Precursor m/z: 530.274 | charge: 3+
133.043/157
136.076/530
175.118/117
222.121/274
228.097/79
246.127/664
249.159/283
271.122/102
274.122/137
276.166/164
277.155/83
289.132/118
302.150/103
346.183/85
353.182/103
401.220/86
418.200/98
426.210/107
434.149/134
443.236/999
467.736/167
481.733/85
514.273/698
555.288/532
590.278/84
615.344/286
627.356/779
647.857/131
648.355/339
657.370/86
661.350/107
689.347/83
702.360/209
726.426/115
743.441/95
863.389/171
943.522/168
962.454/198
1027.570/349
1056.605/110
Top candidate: C[Carbamidomethyl]IC[Carbamidomethyl]KPGFVLAPNGR
How sure: very strong, 99%
Modifications: carbamidomethylation on C1 and carbamidomethylation on C3 | Molecular formula: C69H113N21O18S2 | Intensity explained: 58% | Bonds covered: 9 of 13 | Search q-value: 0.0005 | Protein match: Fibrillin-2 (FBN2, P35556) | Residues: 641-654 | Species: Homo sapiens | Neutral mass: 1587.800 Da
Peak assignments:
  133.043 a1
  175.118 y1
  222.121 y4(2+)
  246.127 a2
  274.122 b2
  289.132 internal C[Carbamidomethyl]K
  302.150 internal PGF
  346.183 y3
  401.220 internal PGFV
  426.210 y4-NH3
  434.149 b3
  443.236 y4
  481.733 b8(2+)
  514.273 y5
  627.356 y6
  726.426 y7
  863.389 b7
  962.454 b8
  1027.570 y10

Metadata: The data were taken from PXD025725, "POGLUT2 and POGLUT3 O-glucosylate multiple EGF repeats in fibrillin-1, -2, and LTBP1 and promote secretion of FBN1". Sampled organism(s): Homo sapiens. Conditions of this sample: strain: HEK293T; material: recombinant protein purified from conditioned medium; genotype: POGLUT2 and POGLUT3 double knockout; protein: FBN2 N-terminal fragment. Protein digestion was performed with trypsin. Instrument: Q Exactive; fragmentation: HCD.